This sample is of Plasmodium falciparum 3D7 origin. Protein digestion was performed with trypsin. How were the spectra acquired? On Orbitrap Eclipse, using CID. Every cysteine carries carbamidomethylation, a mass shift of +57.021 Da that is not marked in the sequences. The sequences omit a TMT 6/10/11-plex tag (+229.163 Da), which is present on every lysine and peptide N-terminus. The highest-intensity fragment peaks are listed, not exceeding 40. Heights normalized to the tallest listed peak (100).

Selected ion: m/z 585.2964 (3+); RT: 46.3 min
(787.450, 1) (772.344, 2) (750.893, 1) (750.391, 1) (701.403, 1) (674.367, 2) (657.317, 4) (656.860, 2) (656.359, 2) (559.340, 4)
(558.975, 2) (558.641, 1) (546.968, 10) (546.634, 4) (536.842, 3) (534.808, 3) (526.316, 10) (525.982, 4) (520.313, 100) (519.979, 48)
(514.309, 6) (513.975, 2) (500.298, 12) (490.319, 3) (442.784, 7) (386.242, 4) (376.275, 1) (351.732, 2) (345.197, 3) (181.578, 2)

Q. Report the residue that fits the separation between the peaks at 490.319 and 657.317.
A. The residue mass of serine (S) with phosphorylation is 166.998, which matches the gap of 166.998.

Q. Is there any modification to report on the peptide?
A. Yes, the peptide is modified: phosphorylation on S3 and phosphorylation on S6.

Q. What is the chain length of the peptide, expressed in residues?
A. 8 amino acid residues.

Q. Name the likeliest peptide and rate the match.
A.
* DKS[Phospho]IDS[Phospho]NK [99%]

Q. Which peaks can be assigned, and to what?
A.
y1: 376.275
y2: 490.319
y3: 657.317
y4: 772.344
b1: 345.197
b2 2+: 351.732
y3-H3PO4: 559.340
y4-H3PO4: 674.367
y5-H3PO4: 787.450
y7-H3PO4 2+: 656.359
b3-H3PO4 2+: 386.242
b4-H3PO4 2+: 442.784
b5-H3PO4 2+: 500.298
y7-H3PO4 2+ 13C: 656.860

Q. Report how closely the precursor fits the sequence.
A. m/z calculated: 585.2962. Resulting error: +0.3 ppm.